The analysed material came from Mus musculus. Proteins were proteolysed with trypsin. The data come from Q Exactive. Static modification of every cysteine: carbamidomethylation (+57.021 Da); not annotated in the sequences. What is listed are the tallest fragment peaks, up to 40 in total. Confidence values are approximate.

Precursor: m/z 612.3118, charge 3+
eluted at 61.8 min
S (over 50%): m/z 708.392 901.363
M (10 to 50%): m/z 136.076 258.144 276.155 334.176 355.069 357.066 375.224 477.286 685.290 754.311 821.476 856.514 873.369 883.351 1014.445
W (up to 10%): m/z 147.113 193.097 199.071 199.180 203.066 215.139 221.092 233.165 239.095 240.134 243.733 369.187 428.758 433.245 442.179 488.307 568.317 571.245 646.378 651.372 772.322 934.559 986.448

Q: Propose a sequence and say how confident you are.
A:
#1 RPDSDGGSEIIGYIVEK [confident]

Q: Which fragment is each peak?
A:
136.076: imm Y
147.113: y1
193.097: internal-GY-28
203.066: internal-DS
221.092: internal-GY
258.144: y2-18
276.155: y2
334.176: internal-IGY
369.187: b3
375.224: y3
433.245: internal-GYIV
442.179: b9-18^2+
488.307: y4
571.245: b5
651.372: y5
685.290: b7
708.392: y6
754.311: b8-18
772.322: b8
821.476: y7
873.369: a9
883.351: b9-18
901.363: b9
934.559: y8
986.448: a10
1014.445: b10